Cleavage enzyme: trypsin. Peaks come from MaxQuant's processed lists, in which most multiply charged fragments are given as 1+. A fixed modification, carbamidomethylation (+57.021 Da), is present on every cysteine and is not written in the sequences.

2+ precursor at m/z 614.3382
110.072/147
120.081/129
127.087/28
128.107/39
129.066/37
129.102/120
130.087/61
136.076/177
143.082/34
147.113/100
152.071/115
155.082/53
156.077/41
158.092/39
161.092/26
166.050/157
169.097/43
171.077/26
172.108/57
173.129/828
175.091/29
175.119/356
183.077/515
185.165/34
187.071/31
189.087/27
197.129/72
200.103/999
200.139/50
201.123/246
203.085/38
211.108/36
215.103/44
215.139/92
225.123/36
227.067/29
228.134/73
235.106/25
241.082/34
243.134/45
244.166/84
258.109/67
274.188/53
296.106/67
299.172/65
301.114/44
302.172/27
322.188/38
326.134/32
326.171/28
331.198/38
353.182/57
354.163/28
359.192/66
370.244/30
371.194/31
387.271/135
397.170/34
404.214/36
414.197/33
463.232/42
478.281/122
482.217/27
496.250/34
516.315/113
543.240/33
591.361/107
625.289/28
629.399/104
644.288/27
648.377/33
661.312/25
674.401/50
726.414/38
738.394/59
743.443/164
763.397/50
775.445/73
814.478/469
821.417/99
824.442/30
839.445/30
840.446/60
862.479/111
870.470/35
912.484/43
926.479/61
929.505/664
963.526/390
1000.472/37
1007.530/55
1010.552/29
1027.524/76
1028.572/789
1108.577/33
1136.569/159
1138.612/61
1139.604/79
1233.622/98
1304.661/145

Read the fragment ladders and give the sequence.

The neutral mass is 1226.662 Da for the 2+ precursor at m/z 614.3382.

For the y series, read from the C-terminus and start from water plus a proton (19.018):
y1 175.119: +156.101 = R
y2 274.188: +99.069 = V
y3 387.271: +113.083 = L/I
y4 516.315: +129.044 = E
y5 629.399: +113.084 = L/I
y6 743.443: +114.044 = N
y7 814.478: +71.035 = A
y8 929.505: +115.027 = D
y9 1028.572: +99.067 = V
From the final y ion to the full peptide (MH+): 199.10 = a gap that may be A + Q (this step gives no order)

Starting from a proton (1.007), the b series reads from the N-terminus:
b2 200.103: +199.096 = a gap that may be A + Q (this step gives no order)
b3 299.172: +99.069 = V
b4 414.197: +115.025 = D

Together the steps give <199.096>VDANLELVR, with each open stretch written as its mass. Mass does not tell L from I, so L stands for either.

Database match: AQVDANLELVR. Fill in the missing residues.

AQ weighs 199.096, for the gap of 199.096.
The peptide's calculated mass is 1226.662 Da.

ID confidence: 99%
Peak identities: y1 (175.12), y2 (274.19), y3 (387.27), y4 (516.32), y5 (629.40), y6 (743.44), y7 (814.48), y8 (929.51), y9 (1028.57), b2 (200.10), b3 (299.17), b4 (414.20), y1-NH3 (158.09), y3-NH3 (370.24), y6-NH3 (726.41), y8-NH3 (912.48), y10-H2O (1138.61), y10-NH3 (1139.60), b2-NH3 (183.08), b4-NH3 (397.17), a2 (172.11), internal-DA (187.07), internal-QV-CO (200.14), internal-VD (215.10), internal-LE-CO (215.14), internal-LE-H2O (225.12), internal-QV (228.13), internal-LE (243.13), internal-DAN (301.11)